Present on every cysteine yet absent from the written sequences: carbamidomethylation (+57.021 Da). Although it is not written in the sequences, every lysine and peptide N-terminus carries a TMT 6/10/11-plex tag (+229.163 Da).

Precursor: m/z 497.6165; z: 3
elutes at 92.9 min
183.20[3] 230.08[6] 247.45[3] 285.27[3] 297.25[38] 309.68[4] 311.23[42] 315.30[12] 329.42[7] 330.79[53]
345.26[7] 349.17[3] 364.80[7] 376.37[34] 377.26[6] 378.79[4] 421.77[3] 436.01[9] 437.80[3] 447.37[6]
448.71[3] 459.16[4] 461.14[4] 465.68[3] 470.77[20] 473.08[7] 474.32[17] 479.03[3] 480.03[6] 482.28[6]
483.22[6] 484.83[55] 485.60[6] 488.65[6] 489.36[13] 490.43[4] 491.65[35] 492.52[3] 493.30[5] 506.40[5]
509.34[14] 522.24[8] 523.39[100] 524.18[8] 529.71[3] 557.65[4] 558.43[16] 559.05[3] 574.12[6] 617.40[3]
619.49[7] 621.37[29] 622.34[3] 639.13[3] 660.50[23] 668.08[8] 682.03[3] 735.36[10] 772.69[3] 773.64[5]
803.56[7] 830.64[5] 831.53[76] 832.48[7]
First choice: DEFPLHFK (firm, 99%)
Calculated monoisotopic mass: 1489.8335 Da; Share of listed intensity explained: 65%; Bonds covered: 7 of 7; Precursor neutral mass: 1489.828 Da; Residues the ladder does not order: none
Matched peaks: y1 (376.37); y2 (523.39); y3 (660.50); y3(2+) (330.79); y4 (773.64); y5(2+) (436.01); y6(2+) (509.34); b1 (345.26); b2 (474.32); b3 (621.37); b3(2+) (311.23); b5 (831.53); b6(2+) (484.83); b7(2+) (558.43); y2-NH3 (506.40); p-H2O(3+) (491.65); y1 iso1 (377.26); b3 iso1 (622.34); b5 iso1 (832.48)

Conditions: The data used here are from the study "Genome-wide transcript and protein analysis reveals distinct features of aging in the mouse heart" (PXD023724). Source organism: Mus musculus. Recorded for this sample: strain: Diversity Outbred; material: heart; mixed in run: 10 mice of ages 6, 12 and 18 months, both sexes. Proteolytic enzyme: trypsin. Fragmentation was carried out by CID, with Orbitrap Fusion as the instrument. Fragment masses are of low resolution, good to about 0.5 m/z.